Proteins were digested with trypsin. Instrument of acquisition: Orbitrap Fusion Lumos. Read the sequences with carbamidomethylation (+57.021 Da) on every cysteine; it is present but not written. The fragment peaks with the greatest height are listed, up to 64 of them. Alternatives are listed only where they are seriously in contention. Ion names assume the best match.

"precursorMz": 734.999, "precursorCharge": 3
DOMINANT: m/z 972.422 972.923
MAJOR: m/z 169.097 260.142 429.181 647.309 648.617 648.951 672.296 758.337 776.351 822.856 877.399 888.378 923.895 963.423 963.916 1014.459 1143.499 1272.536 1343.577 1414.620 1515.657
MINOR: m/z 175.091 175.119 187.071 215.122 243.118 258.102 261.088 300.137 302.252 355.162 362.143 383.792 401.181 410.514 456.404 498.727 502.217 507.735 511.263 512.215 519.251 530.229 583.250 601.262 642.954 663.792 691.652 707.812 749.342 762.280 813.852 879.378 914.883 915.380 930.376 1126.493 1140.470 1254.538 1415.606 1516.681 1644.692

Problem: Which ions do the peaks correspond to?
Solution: 169.10: PA internal, 175.12: y1, 243.12: b2-NH3, 260.14: b2, 261.09: ME internal, 300.14: PAM internal, 429.18: PAME internal, 498.73: y8-H2O²⁺, 507.74: y8²⁺, 519.25: y4, 530.23: PAMET internal, 601.26: PAMETA internal, 647.31: y5, 648.62: y17³⁺, 648.95: y17³⁺ isotope, 663.79: b12²⁺, 672.30: y11²⁺, 707.81: y12²⁺, 758.34: y13²⁺, 776.35: y6, 813.85: y14-H2O²⁺, 822.86: y14²⁺, 877.40: y7, 879.38: y15-H2O²⁺, 888.38: y15²⁺, 914.88: y16-H2O²⁺, 915.38: y16-NH3²⁺, 923.90: y16²⁺, 963.42: y17-H2O²⁺, 963.92: y17-NH3²⁺, 972.42: y17²⁺, 972.92: y17²⁺ isotope, 1014.46: y8, 1143.50: y9, 1254.54: y10-H2O, 1272.54: y10, 1343.58: y11, 1414.62: y12, 1515.66: y13, 1644.69: y14

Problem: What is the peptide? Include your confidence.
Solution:
  MKPAMETAAEEHTEQSQER (confidence 99%)